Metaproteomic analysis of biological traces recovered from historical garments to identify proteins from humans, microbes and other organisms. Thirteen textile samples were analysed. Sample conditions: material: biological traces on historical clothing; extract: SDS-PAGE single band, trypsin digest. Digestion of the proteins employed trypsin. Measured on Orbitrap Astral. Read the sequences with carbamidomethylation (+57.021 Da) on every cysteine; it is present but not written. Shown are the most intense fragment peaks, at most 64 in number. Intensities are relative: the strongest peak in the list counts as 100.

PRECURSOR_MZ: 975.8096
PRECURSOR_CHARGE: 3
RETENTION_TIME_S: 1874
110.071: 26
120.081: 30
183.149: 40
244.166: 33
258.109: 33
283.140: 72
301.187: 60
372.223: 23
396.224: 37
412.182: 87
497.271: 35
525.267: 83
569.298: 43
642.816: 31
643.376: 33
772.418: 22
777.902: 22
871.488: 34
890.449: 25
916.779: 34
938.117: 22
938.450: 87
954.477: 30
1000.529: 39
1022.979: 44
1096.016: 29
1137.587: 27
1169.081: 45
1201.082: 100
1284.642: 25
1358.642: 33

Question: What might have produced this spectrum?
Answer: LPGQEPLFSDSLELDM[Oxidation]HEVEASLAGPK
Conf.: secure

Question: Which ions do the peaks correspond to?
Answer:
244.17 y(2)
301.19 y(3)
372.22 y(4)
643.38 y(7)
772.42 y(8)
871.49 y(9)
1000.53 y(10)
1137.59 y(11)
569.30 y(11)++
642.82 y(12)++
1096.02 y(20)++
1201.08 y(22)++
938.12 y(26)+++
396.22 b(4)
525.27 b(5)
1284.64 b(12)
1169.08 y(22)-CH4SO++
183.15 a(2)
497.27 a(5)
954.48 p-CH4SO+++
258.11 internal-QE
283.14 internal-PGQ
412.18 internal-PGQE
110.07 immonium H
120.08 immonium F